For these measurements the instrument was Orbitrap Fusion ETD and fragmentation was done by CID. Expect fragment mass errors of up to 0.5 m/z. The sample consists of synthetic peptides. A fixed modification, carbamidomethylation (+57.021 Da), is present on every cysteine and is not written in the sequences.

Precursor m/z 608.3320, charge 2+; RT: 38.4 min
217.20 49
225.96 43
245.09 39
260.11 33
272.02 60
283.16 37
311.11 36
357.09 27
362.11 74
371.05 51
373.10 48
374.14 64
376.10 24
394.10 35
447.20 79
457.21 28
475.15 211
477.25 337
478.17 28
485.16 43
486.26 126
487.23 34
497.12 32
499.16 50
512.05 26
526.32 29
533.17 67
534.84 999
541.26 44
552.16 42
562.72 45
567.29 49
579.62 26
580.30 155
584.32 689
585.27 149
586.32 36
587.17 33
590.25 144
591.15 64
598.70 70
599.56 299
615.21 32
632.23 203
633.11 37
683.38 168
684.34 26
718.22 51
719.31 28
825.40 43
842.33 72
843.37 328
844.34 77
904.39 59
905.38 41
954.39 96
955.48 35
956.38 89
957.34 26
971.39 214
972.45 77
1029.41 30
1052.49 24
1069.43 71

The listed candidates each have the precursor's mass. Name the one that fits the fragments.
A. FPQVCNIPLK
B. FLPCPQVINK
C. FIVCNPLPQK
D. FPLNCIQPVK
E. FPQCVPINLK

FPQCVPINLK, labeled E.

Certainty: 99%
Marked peaks:
b(2) 245.09
y(2) 260.11
y(3)-NH3 357.09
b(3) 373.10
y(3) 374.14
y(8)²⁺ 486.26
y(4) 487.23
b(4) 533.17
y(9)²⁺ 534.84
y(5)-NH3 567.29
y(5) 584.32
y(5) M+1 585.27
p-H2O²⁺ 599.56
b(5)-NH3 615.21
b(5) 632.23
b(5) M+1 633.11
y(6) 683.38
y(6) M+1 684.34
b(7) 842.33
y(7) 843.37
y(7) M+1 844.34
y(8)-NH3 954.39
y(8)-NH3 M+1 955.48
b(8) 956.38
b(8) M+1 957.34
y(8) 971.39
y(8) M+1 972.45
b(9)-NH3 1052.49
b(9) 1069.43